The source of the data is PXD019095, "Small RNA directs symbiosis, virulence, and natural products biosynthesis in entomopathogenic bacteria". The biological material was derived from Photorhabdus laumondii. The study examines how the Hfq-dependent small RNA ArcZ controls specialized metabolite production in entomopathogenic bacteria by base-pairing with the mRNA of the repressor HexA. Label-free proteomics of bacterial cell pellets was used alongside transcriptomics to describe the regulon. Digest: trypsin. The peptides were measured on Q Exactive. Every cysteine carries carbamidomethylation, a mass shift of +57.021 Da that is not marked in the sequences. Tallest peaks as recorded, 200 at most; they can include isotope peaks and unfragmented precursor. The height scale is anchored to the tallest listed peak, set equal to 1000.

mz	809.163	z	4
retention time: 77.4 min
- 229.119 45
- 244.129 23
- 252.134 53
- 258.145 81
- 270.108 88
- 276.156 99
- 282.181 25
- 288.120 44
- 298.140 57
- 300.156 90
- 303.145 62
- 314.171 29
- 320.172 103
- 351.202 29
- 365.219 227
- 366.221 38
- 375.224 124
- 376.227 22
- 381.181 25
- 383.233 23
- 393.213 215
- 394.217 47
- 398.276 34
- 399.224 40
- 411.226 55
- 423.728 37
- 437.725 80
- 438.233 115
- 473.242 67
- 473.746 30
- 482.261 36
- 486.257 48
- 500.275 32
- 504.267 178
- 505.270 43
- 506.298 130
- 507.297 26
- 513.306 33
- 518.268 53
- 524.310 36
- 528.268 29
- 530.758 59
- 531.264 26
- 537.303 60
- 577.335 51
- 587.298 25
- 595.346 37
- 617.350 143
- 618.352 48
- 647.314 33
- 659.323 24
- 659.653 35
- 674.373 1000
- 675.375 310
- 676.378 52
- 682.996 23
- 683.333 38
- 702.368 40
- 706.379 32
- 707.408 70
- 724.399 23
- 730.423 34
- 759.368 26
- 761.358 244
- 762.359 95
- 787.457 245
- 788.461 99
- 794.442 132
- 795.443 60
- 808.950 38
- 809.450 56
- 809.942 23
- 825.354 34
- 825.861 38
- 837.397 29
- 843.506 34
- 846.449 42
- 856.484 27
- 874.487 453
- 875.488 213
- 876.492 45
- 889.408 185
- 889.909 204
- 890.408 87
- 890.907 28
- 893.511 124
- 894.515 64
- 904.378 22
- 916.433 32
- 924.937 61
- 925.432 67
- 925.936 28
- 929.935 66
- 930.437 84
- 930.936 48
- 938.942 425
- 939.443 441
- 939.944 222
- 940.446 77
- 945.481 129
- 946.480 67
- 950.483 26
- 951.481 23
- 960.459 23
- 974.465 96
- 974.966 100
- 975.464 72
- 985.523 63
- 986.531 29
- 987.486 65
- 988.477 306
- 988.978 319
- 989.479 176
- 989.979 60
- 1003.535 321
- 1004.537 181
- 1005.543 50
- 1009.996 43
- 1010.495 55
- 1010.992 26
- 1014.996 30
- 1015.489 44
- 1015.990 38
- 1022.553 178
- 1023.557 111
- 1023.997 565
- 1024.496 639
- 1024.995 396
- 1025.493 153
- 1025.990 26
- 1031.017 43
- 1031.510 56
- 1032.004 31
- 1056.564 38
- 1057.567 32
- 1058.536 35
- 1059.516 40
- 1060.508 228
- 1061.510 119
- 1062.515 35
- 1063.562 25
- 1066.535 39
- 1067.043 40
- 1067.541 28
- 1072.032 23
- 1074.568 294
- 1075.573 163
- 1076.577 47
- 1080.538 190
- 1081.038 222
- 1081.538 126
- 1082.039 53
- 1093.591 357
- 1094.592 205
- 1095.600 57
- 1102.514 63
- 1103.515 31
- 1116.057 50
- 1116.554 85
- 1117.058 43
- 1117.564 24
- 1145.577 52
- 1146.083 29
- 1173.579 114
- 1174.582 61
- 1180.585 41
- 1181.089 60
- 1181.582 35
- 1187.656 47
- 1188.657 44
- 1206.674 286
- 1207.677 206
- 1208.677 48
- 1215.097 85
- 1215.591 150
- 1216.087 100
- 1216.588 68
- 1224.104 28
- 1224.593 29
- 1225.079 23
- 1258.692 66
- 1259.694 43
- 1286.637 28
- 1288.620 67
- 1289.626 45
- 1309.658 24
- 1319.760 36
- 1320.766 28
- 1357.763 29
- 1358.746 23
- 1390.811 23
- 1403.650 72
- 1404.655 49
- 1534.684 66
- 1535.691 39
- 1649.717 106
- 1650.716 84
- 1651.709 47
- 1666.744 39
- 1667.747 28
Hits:
  YRPETNIADLDDMDKVVAIAESLGIEVEK (0.99)
Modified residues: none
Chemical formula: C140H229N35O50S
Matched intensity: 72%
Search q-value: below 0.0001
Organism: Photorhabdus laumondii
Ions assigned: 229.119: internal DL; 244.129: internal DK; 258.145: y2-H2O; 270.108: internal AES-H2O; 276.156: y2; 288.120: internal AES; 300.156: internal IAD; 303.145: b2-NH3; 314.171: internal IAE; 320.172: b2; 375.224: y3; 376.227: y3+i; 381.181: b6^2; 398.276: internal KVVA; 399.224: internal GIEV; 437.725: b7^2; 473.242: b8^2; 473.746: b8^2+i; 486.257: y4-H2O; 504.267: y4; 505.270: y4+i; 530.758: b9^2; 531.264: b9^2+i; 587.298: b10^2; 617.350: y5; 618.352: y5+i; 647.314: b5; 659.323: b17^3; 659.653: b17^3+i; 674.373: y6; 675.375: y6+i; 676.378: y6+2i; 682.996: b18^3; 683.333: b18^3+i; 761.358: b6; 762.359: b6+i; 787.457: y7; 788.461: y7+i; 825.354: b14^2; 825.861: b14^2+i; 856.484: y8-H2O; 874.487: y8; 875.488: y8+i; 876.492: y8+2i; 889.408: b15^2; 889.909: b15^2+i; 890.408: b15^2+2i; 890.907: b15^2+3i; 929.935: b16-H2O^2; 930.437: b16-NH3^2; 930.936: b16-NH3^2+i; 938.942: b16^2; 939.443: b16^2+i; 939.944: b16^2+2i; 940.446: b16^2+3i; 945.481: b8; 946.480: b8+i; 985.523: y9-H2O; 986.531: y9-H2O+i; 988.477: b17^2; 988.978: b17^2+i; 989.479: b17^2+2i; 989.979: b17^2+3i; 1003.535: y9; 1004.537: y9+i; 1005.543: y9+2i; 1014.996: b18-H2O^2; 1015.489: b18-NH3^2; 1015.990: b18-NH3^2+i; 1023.997: b18^2; 1024.496: b18^2+i; 1024.995: b18^2+2i; 1025.493: b18^2+3i; 1031.017: y19^2; 1031.510: y19^2+i; 1032.004: y19^2+2i; 1056.564: y10-H2O; 1057.567: y10-H2O+i; 1060.508: b9; 1061.510: b9+i; 1062.515: b9+2i; 1072.032: b19-NH3^2; 1074.568: y10; 1075.573: y10+i; 1076.577: y10+2i; 1080.538: b19^2; 1081.038: b19^2+i; 1081.538: b19^2+2i; 1082.039: b19^2+3i; 1116.057: b20^2; 1116.554: b20^2+i; 1117.058: b20^2+2i; 1117.564: b20^2+3i; 1180.585: b21^2; 1181.089: b21^2+i; 1181.582: b21^2+2i; 1187.656: y11; 1188.657: y11+i; 1215.097: b22-H2O^2; 1215.591: b22-NH3^2; 1216.087: b22-NH3^2+i; 1216.588: b22-NH3^2+2i; 1224.104: b22^2; 1224.593: b22^2+i; 1225.079: b22^2+2i; 1258.692: y12; 1259.694: y12+i; 1288.620: b11; 1289.626: b11+i; 1357.763: y13; 1358.746: y13+i; 1403.650: b12; 1404.655: b12+i; 1534.684: b13; 1535.691: b13+i; 1649.717: b14; 1650.716: b14+i; 1651.709: b14+2i
Probably co-isolated: EPAILAEVSGIVSFGK (2+, m/z 808.95): 298.140: b3; 351.202: y3; 411.226: b4; 438.233: y4; 524.310: b5; 537.303: y5; 595.346: b6; 707.408: y7; 724.399: b7; 794.442: y8; 893.511: y9; 1022.553: y10; 1093.591: y11; 1206.674: y12; 1319.760: y13; 1390.811: y14